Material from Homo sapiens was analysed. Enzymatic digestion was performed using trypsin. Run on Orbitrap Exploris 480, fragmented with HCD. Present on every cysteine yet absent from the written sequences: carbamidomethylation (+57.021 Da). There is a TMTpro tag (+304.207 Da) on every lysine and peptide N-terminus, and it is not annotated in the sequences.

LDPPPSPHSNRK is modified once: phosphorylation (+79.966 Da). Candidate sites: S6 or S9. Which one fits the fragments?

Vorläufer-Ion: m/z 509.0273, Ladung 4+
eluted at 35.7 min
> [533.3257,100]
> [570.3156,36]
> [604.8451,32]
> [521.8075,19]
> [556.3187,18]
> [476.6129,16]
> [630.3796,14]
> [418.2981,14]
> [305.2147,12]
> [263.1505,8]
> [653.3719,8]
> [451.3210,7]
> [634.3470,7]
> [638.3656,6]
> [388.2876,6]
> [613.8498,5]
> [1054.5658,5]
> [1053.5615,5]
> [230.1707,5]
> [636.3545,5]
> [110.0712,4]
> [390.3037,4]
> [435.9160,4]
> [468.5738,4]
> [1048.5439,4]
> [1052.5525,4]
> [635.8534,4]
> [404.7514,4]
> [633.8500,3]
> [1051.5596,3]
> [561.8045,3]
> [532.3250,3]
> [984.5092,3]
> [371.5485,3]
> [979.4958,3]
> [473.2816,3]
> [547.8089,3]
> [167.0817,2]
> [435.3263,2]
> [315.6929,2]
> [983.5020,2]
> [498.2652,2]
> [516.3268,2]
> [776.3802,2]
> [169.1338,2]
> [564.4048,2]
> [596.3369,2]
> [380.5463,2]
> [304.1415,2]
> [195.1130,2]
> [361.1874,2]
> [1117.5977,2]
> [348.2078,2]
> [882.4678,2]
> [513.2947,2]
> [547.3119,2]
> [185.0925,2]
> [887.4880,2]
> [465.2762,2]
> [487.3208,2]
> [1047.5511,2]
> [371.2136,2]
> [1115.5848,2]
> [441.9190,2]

The modification is located at S6, i.e. LDPPPS[Phospho]PHSNRK. Evidence: y4++ at 404.7514, y5++ at 473.2816 and y6++ at 521.8075. Fits S6. Does not fit S9.

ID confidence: 99%
Identified fragments: b2 = 533.3257 | y8-H3PO4++ = 604.8451 | y6++ = 521.8075 | y7-H3PO4++ = 556.3187 | b3 = 630.3796 | b1 = 418.2981 | intact tag = 305.2147 | y9-H3PO4++ = 653.3719 | y1 = 451.3210 | imm(H) = 110.0712 | a1 = 390.3037 | y9+++ = 468.5738 | y4++ = 404.7514 | y5++ = 473.2816 | internal PP = 195.1130 | y6+++ = 348.2078 | y6-NH3++ = 513.2947